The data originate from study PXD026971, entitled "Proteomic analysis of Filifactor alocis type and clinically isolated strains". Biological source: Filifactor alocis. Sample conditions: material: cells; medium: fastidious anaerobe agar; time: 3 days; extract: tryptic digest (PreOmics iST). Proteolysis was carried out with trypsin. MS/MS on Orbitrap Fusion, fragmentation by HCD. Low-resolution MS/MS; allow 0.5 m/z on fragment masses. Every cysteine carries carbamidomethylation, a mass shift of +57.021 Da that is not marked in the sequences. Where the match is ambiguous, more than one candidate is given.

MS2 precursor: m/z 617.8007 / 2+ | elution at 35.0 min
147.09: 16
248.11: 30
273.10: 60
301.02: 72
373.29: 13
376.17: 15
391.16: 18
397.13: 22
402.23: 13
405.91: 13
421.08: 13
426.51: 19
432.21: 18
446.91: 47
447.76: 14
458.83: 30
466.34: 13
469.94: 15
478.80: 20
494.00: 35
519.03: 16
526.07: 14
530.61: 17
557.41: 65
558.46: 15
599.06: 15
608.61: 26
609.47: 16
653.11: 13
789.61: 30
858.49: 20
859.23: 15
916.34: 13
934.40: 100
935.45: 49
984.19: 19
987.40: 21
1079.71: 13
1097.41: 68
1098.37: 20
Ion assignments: 147.09 -> y1, 248.11 -> y2, 273.10 -> a2, 301.02 -> b2, 458.83 -> y8-H2O++, 608.61 -> p-H2O++, 858.49 -> b7, 934.40 -> y8, 935.45 -> y8 iso1, 987.40 -> b8, 1097.41 -> y9, 1098.37 -> y9 iso1
Candidate: HYSVELEETK
Match confidence: 98%
Alternative assignments: none in contention
Mods: none | Elemental formula: C54H83N13O20 | Mass error: -0.7 ppm | Intensity explained: 48% | Bonds covered: 5 of 9 | From protein: Uncharacterized protein (HMPREF0389_00886, D6GQB1) | Organism: Filifactor alocis | Order not shown by the fragments: S3-E7